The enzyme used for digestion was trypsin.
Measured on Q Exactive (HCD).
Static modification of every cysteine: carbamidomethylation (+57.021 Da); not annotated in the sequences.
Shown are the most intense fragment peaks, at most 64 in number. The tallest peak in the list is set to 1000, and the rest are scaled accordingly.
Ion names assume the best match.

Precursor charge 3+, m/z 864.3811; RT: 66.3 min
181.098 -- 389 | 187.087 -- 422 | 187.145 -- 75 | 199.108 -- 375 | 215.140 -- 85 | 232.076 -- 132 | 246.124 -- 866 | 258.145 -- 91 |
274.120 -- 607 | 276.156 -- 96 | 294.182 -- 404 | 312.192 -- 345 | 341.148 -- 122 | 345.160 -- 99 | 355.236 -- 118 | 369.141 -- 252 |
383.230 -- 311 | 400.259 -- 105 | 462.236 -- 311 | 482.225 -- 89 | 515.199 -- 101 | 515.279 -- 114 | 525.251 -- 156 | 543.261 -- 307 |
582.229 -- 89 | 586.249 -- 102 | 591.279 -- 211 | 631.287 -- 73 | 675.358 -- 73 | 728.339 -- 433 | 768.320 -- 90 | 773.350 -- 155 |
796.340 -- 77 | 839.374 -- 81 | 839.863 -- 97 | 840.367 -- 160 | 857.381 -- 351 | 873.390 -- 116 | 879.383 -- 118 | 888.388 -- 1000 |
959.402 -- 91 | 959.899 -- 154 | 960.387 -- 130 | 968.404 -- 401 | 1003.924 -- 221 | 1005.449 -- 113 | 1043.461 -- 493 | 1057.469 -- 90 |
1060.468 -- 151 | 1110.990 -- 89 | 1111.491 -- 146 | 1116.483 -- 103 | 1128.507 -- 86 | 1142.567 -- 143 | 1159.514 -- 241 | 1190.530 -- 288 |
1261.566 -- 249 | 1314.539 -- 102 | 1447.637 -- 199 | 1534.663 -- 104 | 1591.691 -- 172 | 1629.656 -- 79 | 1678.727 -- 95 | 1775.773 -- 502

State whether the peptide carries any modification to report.
The answer is no.

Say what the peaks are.
y2 +EK 276.156; y3 +W 462.236; y4 +E 591.279; y5 +H 728.339; y6 +E 857.381; y7 +W 1043.461; y8 +F 1190.530; y9 +A 1261.566; y9++ 631.287; y11 +GE 1447.637; y12 +S 1534.663; y13 +G 1591.691; y13++ 796.340; y14 +S 1678.727; y14++ 839.863; y15 +P 1775.773; y15++ 888.388; y16++ +C 968.404; y17++ +A 1003.924; y18++ +L 1060.468; y19++ +T 1110.990; y20++ +P 1159.514; y20+++ 773.350; b2 +SW 274.120; y2-H2O 258.145; y6-H2O 839.374; y15-H2O++ 879.383; y16-H2O++ 959.402; y16-NH3++ 959.899; a2 246.124; internal PT-H2O 181.098; internal TL-CO 187.145; internal PT 199.108; internal TL 215.140; internal AC 232.076; internal PTL-H2O 294.182; internal PTL 312.192; internal LAC 345.160; internal PTLA 383.230; internal PTLAC 543.261; internal WEHE 582.229; y14++ isotope 840.367; y19++ isotope 1111.491

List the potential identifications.
SWPTLACPSGSGEAFWEHEWEK - 99%